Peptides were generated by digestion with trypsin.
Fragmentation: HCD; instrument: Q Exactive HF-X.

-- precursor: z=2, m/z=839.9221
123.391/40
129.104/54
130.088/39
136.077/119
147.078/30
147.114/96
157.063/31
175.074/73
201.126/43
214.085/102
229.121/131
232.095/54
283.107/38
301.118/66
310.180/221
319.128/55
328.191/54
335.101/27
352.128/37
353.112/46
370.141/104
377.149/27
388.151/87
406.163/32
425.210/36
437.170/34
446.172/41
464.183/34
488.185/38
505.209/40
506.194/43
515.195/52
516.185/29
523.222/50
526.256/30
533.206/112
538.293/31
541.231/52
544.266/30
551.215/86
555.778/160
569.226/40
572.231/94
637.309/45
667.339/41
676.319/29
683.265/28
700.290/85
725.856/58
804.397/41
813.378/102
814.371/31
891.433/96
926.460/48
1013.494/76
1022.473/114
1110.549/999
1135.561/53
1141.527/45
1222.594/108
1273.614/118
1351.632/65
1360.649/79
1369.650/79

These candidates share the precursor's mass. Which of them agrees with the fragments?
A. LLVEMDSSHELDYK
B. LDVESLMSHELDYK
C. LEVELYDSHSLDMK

Option B. b and y ions with a match: 9 for A, 18 for B and 1 for C.

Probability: 0.90
What each peak is: y(2) at 310.180; b(2) at 229.121; imm Y at 136.077; y(8) at 1022.473; y(10) at 1222.594; y(1) at 147.114; y(7) at 891.433; b(12) at 1369.650; y(11) at 1351.632; y(12)++ at 725.856; b(3) at 328.191; y(1)-H2O at 129.104; y(9) at 1135.561; b(10) at 1141.527; a(2) at 201.126; y(5) at 667.339; y(6) at 804.397; y(1)-NH3 at 130.088; y(3) at 425.210; y(4) at 538.293; b(5) at 544.266; b(5)-H2O at 526.256; y(11)++ at 676.319